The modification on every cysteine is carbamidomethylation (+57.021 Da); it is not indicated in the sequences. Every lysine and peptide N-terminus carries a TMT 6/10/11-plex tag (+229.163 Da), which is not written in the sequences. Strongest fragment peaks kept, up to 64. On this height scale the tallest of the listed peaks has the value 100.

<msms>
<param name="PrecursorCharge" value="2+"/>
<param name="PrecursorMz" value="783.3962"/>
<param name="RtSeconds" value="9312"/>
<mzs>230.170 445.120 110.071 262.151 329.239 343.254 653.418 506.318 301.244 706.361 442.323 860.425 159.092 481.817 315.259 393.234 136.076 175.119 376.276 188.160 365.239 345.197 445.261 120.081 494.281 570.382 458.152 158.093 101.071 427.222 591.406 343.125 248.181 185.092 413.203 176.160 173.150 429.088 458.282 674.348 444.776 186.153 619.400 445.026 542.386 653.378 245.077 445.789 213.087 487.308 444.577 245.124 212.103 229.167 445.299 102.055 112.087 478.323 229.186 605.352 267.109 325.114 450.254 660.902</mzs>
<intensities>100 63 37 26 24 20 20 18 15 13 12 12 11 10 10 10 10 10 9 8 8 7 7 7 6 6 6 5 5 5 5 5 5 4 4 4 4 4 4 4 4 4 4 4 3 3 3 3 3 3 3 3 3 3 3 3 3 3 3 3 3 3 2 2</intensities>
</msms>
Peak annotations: 175.119 is y1 | 262.151 is y2 | 674.348 is y6 | 860.425 is y7 | 393.234 is b1 | 494.281 is b2 | 706.361 is b4 | 158.093 is y1-NH3 | 245.124 is y2-NH3 | 365.239 is a1 | 112.087 is R-NH3 immonium | 136.076 is Y immonium | 159.092 is W immonium | 230.170 is tag ion
Assignment: YTPDWPSLDSR
Est. probability: 99%
Modified residues: only the fixed ones
Formula: C68[13C]4H105N16[15N]O22
Explained intensity: 36%
Cleavages seen: 6 of 10
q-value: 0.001
Precursor neutral mass: 1564.778 Da
Residues whose order the peaks leave open: P3-D4, P6-D9

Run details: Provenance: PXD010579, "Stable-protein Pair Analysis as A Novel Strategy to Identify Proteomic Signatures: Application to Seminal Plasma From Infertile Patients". Sample from Homo sapiens. Sample details: material: seminal plasma. Proteolysis: trypsin. Which instrument and fragmentation? LTQ Orbitrap Velos and HCD.